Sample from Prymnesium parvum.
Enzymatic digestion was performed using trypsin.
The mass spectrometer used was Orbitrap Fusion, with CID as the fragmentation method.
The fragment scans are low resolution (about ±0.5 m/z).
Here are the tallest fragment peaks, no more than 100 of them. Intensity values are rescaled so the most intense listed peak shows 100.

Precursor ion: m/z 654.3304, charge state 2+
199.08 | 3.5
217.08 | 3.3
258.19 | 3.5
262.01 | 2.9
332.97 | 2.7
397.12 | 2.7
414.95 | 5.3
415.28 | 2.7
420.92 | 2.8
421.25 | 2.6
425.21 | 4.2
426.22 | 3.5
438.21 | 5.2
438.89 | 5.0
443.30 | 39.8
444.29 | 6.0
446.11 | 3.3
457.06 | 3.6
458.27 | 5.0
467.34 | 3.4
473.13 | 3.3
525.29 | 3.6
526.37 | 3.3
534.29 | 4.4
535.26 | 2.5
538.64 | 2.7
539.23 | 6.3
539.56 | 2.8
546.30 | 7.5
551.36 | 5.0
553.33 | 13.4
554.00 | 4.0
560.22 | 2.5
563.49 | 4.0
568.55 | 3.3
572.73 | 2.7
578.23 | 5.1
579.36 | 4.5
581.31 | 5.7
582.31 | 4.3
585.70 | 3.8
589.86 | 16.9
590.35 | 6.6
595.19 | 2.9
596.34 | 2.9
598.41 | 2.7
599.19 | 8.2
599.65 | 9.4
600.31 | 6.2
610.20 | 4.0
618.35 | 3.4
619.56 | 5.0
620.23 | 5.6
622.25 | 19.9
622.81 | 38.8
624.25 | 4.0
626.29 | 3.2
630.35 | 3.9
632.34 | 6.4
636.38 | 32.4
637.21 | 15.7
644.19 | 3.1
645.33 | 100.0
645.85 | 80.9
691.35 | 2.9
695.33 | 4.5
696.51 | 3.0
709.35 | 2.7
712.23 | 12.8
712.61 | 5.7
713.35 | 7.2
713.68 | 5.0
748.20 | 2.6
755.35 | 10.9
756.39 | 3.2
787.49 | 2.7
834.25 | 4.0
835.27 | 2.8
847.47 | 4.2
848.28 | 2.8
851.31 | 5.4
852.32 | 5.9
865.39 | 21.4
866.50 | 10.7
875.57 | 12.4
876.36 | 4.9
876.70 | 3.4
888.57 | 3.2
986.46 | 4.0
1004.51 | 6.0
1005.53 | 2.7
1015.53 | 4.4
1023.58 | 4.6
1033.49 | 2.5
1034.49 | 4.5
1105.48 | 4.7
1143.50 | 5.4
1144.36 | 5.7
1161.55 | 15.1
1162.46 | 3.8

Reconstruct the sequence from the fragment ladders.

With a charge of 2+, the precursor at m/z 654.3304 amounts to 1306.646 Da as a neutral molecule.

Series: y; read from: C-terminus; start: water plus a proton (19.018):
y ion 443.30: +424.28 = an unresolved gap
y ion 599.65: +156.35 = R
y ion 712.23: +112.58 = L/I
y ion 875.57: +163.34 = Y
y ion 1004.51: +128.94 = E
Subtract the last y ion from the whole peptide (MH+): 303.14 = a gap that may be F + R, or M(+15.99) + R (this step gives no order)

The b-ion series, read from the N-terminus, with a start of 1.007 (one proton):
b2 217.08: +216.07 = a gap that may be D + T, or E + S (this step gives no order)
b ion 709.35: +492.27 = an unresolved gap
b ion 865.39: +156.04 = R
b ion 1033.49: +168.10 = a gap that may be A + P (this step gives no order)
b ion 1161.55: +128.06 = K/Q
Step from the final b ion to the whole peptide (MH+ - H2O): 128.09 = K/Q

The complement of y 1004.51 lies 87.07 from b 217.08: S

Result: (216.07 Da)SEYLR(168.10 Da)(K/Q)(K/Q), incomplete where a mass is shown. L is written for L/I.

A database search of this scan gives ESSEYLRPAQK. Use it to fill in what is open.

Gap 216.07 -> ES (216.075)
Gap 168.10 -> PA (168.090)
Peptide mass: 1306.652 Da (calculated).

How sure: 0.99
Peaks accounted for: b2-H2O at 199.08 | b2 at 217.08 | y4 at 443.30 | y4 isotope at 444.29 | b5-H2O at 578.23 | y10 2+ at 589.86 | y5 at 599.65 | prec-H2O 2+ at 645.33 | b6-H2O at 691.35 | b6 at 709.35 | y6 at 712.23 | b7-H2O at 847.47 | b7 at 865.39 | b7 isotope at 866.50 | y7 at 875.57 | y8 at 1004.51 | b9-H2O at 1015.53 | b9 at 1033.49 | b10-H2O at 1143.50 | b10 at 1161.55 | b10 isotope at 1162.46